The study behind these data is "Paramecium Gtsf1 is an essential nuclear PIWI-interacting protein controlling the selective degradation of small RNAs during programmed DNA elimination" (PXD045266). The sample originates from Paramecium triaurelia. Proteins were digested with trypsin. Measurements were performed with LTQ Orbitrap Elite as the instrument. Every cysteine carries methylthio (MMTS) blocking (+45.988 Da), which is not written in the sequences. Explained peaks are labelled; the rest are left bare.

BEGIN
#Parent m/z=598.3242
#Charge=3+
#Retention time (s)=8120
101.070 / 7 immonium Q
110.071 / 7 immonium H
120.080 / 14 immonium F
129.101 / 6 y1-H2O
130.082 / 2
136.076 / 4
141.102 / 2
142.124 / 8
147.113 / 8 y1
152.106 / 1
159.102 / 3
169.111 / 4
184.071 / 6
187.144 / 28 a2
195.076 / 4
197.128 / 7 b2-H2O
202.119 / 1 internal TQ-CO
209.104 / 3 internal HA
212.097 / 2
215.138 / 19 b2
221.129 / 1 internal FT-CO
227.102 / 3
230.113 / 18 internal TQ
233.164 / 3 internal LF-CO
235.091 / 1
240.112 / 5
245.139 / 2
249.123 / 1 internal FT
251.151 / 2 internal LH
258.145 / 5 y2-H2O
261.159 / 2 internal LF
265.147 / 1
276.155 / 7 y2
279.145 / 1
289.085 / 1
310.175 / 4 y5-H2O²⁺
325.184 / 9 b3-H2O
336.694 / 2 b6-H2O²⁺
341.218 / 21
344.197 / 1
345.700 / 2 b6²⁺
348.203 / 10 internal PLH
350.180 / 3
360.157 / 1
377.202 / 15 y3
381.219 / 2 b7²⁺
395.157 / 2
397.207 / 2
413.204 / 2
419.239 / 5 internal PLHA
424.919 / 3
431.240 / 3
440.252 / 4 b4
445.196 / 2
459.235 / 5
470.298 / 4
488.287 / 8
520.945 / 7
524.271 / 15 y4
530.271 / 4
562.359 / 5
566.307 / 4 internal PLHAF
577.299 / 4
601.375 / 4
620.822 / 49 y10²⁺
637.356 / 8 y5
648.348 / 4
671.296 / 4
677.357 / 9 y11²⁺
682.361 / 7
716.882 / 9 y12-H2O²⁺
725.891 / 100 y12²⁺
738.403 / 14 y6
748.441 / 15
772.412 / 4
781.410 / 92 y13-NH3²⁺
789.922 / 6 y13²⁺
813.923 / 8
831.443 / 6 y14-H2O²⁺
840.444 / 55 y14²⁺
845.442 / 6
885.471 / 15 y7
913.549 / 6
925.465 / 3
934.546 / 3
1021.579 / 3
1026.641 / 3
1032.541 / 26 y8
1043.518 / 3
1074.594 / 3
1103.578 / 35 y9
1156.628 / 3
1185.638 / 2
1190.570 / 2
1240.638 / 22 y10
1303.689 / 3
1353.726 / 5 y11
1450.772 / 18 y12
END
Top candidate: ITQPLHAFFTLFTEK
Reliability: confident
Other possibilities: none found
PTMs: none; Elemental formula: C87H129N19O22; Share of listed intensity explained: 76%; Backbone bonds with an ion: 14 of 14; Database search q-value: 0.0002; Measured neutral mass: 1791.951 Da; Order taken from the database: none